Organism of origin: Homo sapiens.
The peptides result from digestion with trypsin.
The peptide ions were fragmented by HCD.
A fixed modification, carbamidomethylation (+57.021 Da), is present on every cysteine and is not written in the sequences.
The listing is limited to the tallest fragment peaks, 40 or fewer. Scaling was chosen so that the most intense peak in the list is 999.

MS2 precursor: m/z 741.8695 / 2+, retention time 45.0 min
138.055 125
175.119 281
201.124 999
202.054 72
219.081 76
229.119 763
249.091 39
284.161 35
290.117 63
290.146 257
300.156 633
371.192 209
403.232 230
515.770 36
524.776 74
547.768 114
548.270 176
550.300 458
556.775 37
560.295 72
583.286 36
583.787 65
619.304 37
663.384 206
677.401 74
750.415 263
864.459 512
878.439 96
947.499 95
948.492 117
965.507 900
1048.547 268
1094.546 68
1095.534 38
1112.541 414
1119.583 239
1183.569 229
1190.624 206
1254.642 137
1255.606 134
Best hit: DIAAM[+15.9949]TNSLFIDR - confident, 99%
Modified residues: oxidation on M5
Mass error: +4.1 ppm
Intensity explained: 83%
Cleavages seen: 11 of 12
Protein match: Tektin-4 (TEKT4, Q8WW24)
Organism: Homo sapiens
Order taken from the database: D1-I2
Explained peaks:
175.119 y1 +R
290.146 y2 +D
403.232 y3 +I
550.300 y4 +F
663.384 y5 +L
750.415 y6 +S
864.459 y7 +N
965.507 y8 +T
1112.541 y9 +M[+15.9949]
556.775 y9^2
229.119 b2 +DI
300.156 b3 +A
371.192 b4 +A
947.499 y8-H2O
1048.547 y9-CH4SO
524.776 y9-CH4SO^2
547.768 y9-H2O^2
1119.583 y10-CH4SO
583.286 y10-H2O^2
1190.624 y11-CH4SO
619.304 y11-NH3^2
201.124 a2
219.081 internal AM[+15.9949]
249.091 internal M[+15.9949]T
290.117 internal AAM[+15.9949]